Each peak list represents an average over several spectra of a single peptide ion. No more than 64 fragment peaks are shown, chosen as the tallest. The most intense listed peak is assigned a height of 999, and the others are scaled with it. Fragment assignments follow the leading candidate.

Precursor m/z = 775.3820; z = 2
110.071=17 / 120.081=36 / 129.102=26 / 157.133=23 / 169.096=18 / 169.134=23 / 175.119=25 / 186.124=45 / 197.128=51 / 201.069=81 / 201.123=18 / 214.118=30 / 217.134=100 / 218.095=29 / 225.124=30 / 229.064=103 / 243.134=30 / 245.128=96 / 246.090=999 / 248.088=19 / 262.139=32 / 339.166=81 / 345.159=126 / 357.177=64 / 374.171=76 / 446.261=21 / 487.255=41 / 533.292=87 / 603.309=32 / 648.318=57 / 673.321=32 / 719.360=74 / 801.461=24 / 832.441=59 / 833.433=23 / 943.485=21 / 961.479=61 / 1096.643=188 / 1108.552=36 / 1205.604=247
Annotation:
120.081 imm. F
129.102 y1-H2O+
169.134 int VP-CO
186.124 int NV-CO
197.128 int VP
214.118 int NV
217.134 int PF-CO
218.095 a2+
229.064 b2-NH3+
243.134 int Q(deam)L
245.128 int PF
246.090 b2+
262.139 y2+
345.159 b3+
374.171 int PFQ(deam)
446.261 y4+
487.255 int PFQ(deam)L
533.292 y5+
603.309 y11++
648.318 y6+
673.321 int PFQ(deam)LAD
719.360 y7+
832.441 y8+
833.433 y8+ isotope
961.479 y9+
1108.552 y10+
1205.604 y11+
Interpretation: MNVPFQ(deam)LADSALDK
Confidence: 0.99
Bond coverage: 10 of 13 | Protein match: Phosphoserine aminotransferase (serC, P23721) | Residues: 298-311 | Residues the ladder does not order: M1-N2, A11-L12, D13-K14

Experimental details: organism=Escherichia coli. Peptide fragmentation: HCD.